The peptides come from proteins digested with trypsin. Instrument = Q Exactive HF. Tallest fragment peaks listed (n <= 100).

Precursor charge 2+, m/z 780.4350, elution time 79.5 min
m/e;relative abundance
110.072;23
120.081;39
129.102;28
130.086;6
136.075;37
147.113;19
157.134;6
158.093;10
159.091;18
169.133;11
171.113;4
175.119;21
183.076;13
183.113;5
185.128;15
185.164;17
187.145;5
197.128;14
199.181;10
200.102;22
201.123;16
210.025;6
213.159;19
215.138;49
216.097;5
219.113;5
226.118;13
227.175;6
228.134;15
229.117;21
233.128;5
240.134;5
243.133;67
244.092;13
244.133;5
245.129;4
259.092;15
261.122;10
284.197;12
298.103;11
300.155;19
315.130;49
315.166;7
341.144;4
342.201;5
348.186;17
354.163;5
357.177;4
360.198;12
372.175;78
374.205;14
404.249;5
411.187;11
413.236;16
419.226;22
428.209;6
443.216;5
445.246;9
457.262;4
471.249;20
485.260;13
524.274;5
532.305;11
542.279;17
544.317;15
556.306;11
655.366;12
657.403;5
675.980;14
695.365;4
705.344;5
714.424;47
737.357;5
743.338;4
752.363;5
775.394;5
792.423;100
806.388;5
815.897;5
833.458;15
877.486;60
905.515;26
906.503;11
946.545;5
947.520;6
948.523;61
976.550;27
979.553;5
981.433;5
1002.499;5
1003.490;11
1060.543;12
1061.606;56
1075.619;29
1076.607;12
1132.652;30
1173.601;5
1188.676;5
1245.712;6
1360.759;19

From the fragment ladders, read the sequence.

The neutral mass calculated from the precursor m/z 780.4350 and charge 2+ is 1558.855 Da.

Reading the y ions from the C-terminus, with water plus a proton (19.018) as the start:
y1 147.113: +128.095 = K
y3 348.186: +201.073 = a gap, perhaps N + S
y4 419.226: +71.040 = A
y5 532.305: +113.079 = L/I
y6 695.365: +163.060 = Y
y7 792.423: +97.058 = P
y8 905.515: +113.092 = L/I
y9 976.550: +71.035 = A
y10 1075.619: +99.069 = V
MH+ exceeds the last y ion by 484.24, corresponding to a gap (residues unknown)

From the N-terminus, the b series, with one proton (1.007) as its origin:
b2 243.133: +242.126 = a gap, perhaps E + L/I, or K + N
b3 372.175: +129.042 = E
b4 485.260: +113.085 = L/I
b6 655.366: +170.106 = a gap, perhaps A + V, or G + L/I

Sequence with mass gaps: [242.126]ELVALPYLA[201.073]K. L is written for L/I.

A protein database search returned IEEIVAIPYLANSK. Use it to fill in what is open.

242.126 Da is IE, whose residues add up to 242.127.
201.073 Da is NS, whose residues add up to 201.075.
The peptide's calculated mass is 1558.861 Da.

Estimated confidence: 99%
Peak annotations: [(792.423, "y_7"), (372.175, "b_3"), (243.133, "b_2"), (215.138, "a_2"), (136.075, "imm Y"), (1075.619, "y_10"), (129.102, "y_1-H2O"), (976.550, "y_9"), (905.515, "y_8"), (419.226, "y_4"), (147.113, "y_1"), (348.186, "y_3"), (413.236, "EIVA internal"), (374.205, "IPY internal"), (485.260, "b_4"), (655.366, "b_6"), (284.197, "IVA internal"), (532.305, "y_5"), (445.246, "AIPY internal"), (130.086, "y_1-NH3"), (342.201, "EIV internal"), (354.163, "b_3-H2O"), (775.394, "y_7-NH3"), (1188.676, "y_11"), (457.262, "a_4"), (695.365, "y_6")]